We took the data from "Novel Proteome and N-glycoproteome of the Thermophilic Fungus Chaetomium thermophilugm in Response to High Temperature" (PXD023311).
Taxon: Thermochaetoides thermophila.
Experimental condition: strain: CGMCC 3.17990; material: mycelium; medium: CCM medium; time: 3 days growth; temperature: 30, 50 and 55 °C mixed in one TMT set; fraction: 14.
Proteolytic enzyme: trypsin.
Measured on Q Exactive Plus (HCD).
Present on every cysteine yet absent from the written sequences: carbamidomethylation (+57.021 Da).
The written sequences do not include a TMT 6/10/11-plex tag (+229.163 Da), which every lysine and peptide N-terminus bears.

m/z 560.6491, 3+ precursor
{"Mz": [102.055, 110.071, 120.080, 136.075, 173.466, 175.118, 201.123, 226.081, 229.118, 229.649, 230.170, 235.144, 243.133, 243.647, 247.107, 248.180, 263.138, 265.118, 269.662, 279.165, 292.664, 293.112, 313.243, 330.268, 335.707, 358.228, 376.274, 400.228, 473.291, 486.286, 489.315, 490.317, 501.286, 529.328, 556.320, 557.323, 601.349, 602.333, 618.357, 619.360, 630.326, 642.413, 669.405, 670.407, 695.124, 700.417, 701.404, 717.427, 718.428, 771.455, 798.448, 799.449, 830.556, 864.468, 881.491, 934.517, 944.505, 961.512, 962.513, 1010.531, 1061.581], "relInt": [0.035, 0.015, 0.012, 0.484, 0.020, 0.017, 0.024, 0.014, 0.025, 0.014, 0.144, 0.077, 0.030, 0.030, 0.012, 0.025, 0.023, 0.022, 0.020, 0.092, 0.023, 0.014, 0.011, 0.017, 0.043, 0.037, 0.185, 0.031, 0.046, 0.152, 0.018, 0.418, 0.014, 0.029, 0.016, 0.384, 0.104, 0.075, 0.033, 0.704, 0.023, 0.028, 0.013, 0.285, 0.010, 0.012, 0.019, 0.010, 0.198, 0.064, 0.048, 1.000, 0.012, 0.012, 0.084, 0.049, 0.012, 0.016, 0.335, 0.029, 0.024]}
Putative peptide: QQALEYVENK
Reliability: almost certain
Modified residues: only the fixed ones; Chemical formula: C69[13C]8H124N16[15N]2O23; Intensity explained: 89%; Cleavages seen: 9 of 9; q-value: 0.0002; Source protein: leucine--tRNA ligase (CTHT_0015400, G0S1Z5); Position in protein: 572-581; Protein's organism: Chaetomium thermophilum; Neutral mass: 1678.925 Da; Order taken from the database: none
Fragment matches: 102.055 -> imm. E, 136.075 -> imm. Y, 201.123 -> int. VE-CO, 229.118 -> int. VE, 230.170 -> whole tag, 235.144 -> int. YV-CO, 243.133 -> int. LE, 263.138 -> int. YV, 265.118 -> int. EY-CO, 293.112 -> int. EY, 358.228 -> b1, 376.274 -> y1, 473.291 -> y2-NH3, 486.286 -> b2, 490.317 -> y2, 529.328 -> a3, 557.323 -> b3, 601.349 -> y3-H2O, 602.333 -> y3-NH3, 619.360 -> y3, 642.413 -> a4, 670.407 -> b4, 700.417 -> y4-H2O, 701.404 -> y4-NH3, 718.428 -> y4, 771.455 -> a5, 799.449 -> b5, 864.468 -> y5-NH3, 881.491 -> y5, 934.517 -> a6, 944.505 -> b6-H2O, 962.513 -> b6, 1010.531 -> y6, 1061.581 -> b7